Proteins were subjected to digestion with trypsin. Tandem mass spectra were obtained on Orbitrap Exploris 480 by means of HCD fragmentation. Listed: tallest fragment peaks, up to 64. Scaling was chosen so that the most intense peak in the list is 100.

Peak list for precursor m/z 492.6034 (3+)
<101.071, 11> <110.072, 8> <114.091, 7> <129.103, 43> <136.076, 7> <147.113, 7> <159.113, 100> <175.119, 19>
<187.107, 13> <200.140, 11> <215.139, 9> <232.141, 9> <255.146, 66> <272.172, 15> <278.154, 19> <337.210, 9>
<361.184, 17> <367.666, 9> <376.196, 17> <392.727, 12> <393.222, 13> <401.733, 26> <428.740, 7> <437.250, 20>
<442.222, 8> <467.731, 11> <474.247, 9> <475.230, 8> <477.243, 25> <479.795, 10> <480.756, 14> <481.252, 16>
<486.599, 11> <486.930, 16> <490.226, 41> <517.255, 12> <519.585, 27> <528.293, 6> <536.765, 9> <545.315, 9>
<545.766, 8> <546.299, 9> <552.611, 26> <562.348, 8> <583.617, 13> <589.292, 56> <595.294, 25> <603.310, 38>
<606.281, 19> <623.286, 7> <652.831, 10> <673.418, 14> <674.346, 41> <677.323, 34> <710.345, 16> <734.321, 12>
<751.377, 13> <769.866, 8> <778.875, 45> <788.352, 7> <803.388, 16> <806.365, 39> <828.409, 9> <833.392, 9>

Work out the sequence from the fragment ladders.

The neutral mass calculated from the precursor m/z 492.6034 and charge 3+ is 1474.788 Da.

y series from the C-terminal end, starting value H2O + H+ (19.018):
y1 175.119: +156.101 = R
y2 232.141: +57.022 = G
y3 361.184: +129.043 = E
y4 490.226: +129.042 = E
y5 603.310: +113.084 = L/I
y6 674.346: +71.036 = A
y7 803.388: +129.042 = E
Taking the last y ion from MH+ leaves 672.41 = a gap of unknown composition

Take a proton (1.007) as the start and read the b series from the N-terminus:
b ion 545.315: +544.308 = a gap of unknown composition
b ion 673.418: +128.103 = K

Sequence with mass gaps: [544.308]KEALEEGR. Mass does not tell L from I, so L stands for either.

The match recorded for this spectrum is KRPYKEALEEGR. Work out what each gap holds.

KRPY accounts for the 544.308 gap (calc. 544.312).
Total: 1474.789 Da calculated, 1474.788 Da from the precursor.

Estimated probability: 99%
Assigned peaks: y1 (175.119), y2 (232.141), y3 (361.184), y4 (490.226), y5 (603.310), y6 (674.346), y7 (803.388), b4 (545.315), b5 (673.418), b5 2+ (337.210), b6 2+ (401.733), b7 2+ (437.250), b4-NH3 (528.293), b6-H2O 2+ (392.727), b6-NH3 2+ (393.222), b7-NH3 2+ (428.740), p-H2O 3+ (486.599), p-NH3 3+ (486.930), Imm-Y (136.076)
Likely co-fragmented peptide: SVQVHDRDVKEAETNSR [z=4] - b2 (187.107), y3 (376.196), y4 (477.243), y5 (606.281), y6 (677.323), y7 (806.365)